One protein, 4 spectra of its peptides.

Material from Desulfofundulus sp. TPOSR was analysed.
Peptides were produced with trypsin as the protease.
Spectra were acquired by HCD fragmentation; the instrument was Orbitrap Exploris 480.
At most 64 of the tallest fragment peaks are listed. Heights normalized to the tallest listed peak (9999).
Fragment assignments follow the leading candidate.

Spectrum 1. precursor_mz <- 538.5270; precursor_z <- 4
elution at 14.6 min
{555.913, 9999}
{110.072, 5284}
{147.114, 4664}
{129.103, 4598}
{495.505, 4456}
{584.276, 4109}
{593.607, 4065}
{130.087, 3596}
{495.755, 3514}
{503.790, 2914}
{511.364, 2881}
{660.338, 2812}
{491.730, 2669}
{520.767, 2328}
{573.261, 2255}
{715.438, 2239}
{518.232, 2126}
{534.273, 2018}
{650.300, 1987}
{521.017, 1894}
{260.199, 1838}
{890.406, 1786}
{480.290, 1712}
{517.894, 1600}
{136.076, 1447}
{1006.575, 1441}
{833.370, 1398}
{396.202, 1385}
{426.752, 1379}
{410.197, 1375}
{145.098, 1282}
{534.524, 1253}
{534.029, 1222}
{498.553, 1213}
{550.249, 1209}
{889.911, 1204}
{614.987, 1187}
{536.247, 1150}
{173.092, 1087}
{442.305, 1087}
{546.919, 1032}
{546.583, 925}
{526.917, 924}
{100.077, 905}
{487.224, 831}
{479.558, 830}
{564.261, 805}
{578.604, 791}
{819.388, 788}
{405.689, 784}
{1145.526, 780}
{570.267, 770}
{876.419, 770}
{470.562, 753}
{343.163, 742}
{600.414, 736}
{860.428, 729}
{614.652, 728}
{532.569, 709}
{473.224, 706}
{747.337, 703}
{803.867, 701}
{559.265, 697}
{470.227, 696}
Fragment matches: y1 at 147.114, y2 at 260.199, y5 at 600.414, y6 at 715.438, y7^2 at 426.752, y9 at 1006.575, y9^2 at 503.790, y15^3 at 614.652, y16^3 at 660.338, y16^4 at 495.505, y17^4 at 520.767, b2 at 173.092, b7 at 819.388, b7^2 at 410.197, b8^2 at 491.730, b9 at 1145.526, b9^2 at 573.261, b11^2 at 650.300, b12^3 at 479.558, b13^3 at 517.894, b14^2 at 833.370, b14^3 at 555.913, b15^2 at 889.911, b15^3 at 593.607, y1-18 at 129.103, y1-17 at 130.087, b5-17 at 564.261, a2 at 145.098, precursor-18^4 at 534.029, precursor-17^4 at 534.273, DNL internal at 343.163, H immonium at 110.072, Y immonium at 136.076, y16^4 isotope at 495.755, b13^3 isotope at 518.232, y17^4 isotope at 521.017, precursor-17^4 isotope at 534.524, y15^3 isotope at 614.987, b15^2 isotope at 890.406
Match: ATHDRTHYYPGHDNLLIK (high)

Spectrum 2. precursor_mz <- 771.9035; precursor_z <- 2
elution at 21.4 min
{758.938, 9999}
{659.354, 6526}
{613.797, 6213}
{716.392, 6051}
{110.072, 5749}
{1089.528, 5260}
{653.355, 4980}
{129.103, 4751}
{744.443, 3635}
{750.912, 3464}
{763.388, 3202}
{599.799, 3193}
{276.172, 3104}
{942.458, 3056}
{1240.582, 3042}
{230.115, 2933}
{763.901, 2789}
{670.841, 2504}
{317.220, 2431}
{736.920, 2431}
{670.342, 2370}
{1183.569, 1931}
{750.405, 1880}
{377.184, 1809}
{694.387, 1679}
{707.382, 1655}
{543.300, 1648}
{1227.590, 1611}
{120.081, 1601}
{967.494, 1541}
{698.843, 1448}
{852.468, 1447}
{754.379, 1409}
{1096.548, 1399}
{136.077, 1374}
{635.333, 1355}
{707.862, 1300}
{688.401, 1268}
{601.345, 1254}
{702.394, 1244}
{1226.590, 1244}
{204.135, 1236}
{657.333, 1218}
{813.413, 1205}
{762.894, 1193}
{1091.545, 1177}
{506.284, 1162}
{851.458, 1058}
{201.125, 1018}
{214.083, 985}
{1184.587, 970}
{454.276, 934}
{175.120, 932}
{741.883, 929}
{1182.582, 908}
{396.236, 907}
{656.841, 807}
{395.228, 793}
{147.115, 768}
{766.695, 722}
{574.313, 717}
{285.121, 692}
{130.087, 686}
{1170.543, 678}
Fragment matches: y1 at 147.115, y2 at 204.135, y3 at 317.220, y4 at 454.276, y5 at 601.345, b5 at 657.333, b7 at 813.413, b8 at 942.458, b9 at 1089.528, b10 at 1226.590, b10^2 at 613.797, b11^2 at 670.342, b12^2 at 698.843, y1-18 at 129.103, y1-17 at 130.087, precursor-18^2 at 762.894, precursor-17^2 at 763.388, H immonium at 110.072, F immonium at 120.081, b11^2 isotope at 670.841, b10 isotope at 1227.590
Match: RLEEEGVEFHLGK (high)

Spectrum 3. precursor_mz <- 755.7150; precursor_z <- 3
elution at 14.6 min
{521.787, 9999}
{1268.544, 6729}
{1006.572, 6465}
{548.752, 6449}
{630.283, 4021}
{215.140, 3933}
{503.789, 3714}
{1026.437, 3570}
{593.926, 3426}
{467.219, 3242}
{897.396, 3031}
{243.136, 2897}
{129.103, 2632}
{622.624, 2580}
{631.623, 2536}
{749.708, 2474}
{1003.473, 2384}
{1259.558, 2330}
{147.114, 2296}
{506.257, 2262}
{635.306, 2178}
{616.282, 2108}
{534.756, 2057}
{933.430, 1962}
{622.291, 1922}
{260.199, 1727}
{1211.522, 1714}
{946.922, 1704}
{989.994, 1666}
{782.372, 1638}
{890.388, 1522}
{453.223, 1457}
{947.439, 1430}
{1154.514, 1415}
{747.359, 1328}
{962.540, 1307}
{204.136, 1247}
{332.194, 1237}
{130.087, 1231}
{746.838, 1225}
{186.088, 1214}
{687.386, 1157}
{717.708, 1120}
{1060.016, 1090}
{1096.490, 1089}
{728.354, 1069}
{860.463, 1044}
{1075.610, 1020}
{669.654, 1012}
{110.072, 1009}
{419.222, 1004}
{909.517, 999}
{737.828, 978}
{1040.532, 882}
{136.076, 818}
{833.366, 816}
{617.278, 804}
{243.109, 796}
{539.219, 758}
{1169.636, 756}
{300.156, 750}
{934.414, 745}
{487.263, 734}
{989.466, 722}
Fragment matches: y1 at 147.114, y2 at 260.199, y8 at 909.517, y9 at 1006.572, y9^2 at 503.789, y10 at 1169.636, y16^2 at 989.994, y17^2 at 1040.532, b2 at 186.088, b5 at 539.219, b8 at 933.430, b8^2 at 467.219, b9 at 1096.490, b9^2 at 548.752, b10 at 1259.558, b10^2 at 630.283, b14^2 at 833.366, b15^2 at 890.388, b16^2 at 946.922, b17^2 at 1003.473, b18^2 at 1060.016, y1-18 at 129.103, y1-17 at 130.087, precursor-18^3 at 749.708, H immonium at 110.072, Y immonium at 136.076
Match: NATHDRTHYYPGHDNLLIK (high)

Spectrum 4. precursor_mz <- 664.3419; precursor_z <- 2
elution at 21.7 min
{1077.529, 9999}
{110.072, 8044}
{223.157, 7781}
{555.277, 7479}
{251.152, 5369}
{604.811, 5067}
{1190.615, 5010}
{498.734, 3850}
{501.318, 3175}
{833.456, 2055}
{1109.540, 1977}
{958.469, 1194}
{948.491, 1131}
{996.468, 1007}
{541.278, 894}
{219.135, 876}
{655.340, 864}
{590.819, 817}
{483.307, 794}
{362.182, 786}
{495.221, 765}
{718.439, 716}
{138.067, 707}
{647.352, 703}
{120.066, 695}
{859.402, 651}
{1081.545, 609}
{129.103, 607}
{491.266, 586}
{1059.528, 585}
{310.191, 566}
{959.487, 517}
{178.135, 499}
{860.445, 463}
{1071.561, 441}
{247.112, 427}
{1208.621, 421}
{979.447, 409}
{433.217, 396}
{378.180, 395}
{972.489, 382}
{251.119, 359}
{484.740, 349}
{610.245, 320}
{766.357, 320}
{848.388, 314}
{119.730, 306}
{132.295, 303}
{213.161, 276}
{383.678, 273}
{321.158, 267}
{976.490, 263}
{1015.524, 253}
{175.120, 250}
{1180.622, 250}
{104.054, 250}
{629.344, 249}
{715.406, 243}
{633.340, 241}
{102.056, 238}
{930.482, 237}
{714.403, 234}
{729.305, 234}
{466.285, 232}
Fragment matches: y1 at 120.066, y2 at 219.135, y6 at 718.439, y7 at 833.456, y8 at 948.491, y9 at 1077.529, y10 at 1190.615, b2 at 251.152, b4 at 495.221, b5 at 610.245, b6 at 766.357, b6^2 at 383.678, b7^2 at 433.217, b8 at 996.468, b8^2 at 498.734, b9 at 1109.540, b9^2 at 555.277, b10 at 1208.621, b10^2 at 604.811, y1-18 at 102.056, y8-18 at 930.482, y9-18 at 1059.528, b3-18 at 362.182, b7-17 at 848.388, b8-17 at 979.447, a2 at 223.157, a9 at 1081.545, a10 at 1180.622, precursor-18^2 at 655.340, LV internal at 213.161, M immonium at 104.054, H immonium at 110.072
Match: HIEDDRVMLVT (high)

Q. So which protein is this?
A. NADPH-dependent 2,4-dienoyl-CoA reductase, sulfur reductase (SAMN02745219_01747, A0A1M6GIJ0, Desulfofundulus thermosubterraneus).

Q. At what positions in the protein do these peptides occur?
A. RLEEEGVEFHLGK (206-218), NATHDRTHYYPGHDNLLIK (367-385), ATHDRTHYYPGHDNLLIK (368-385), HIEDDRVMLVT (492-502).

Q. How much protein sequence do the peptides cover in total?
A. The protein has 559 residues and they cover 43 of them (8%).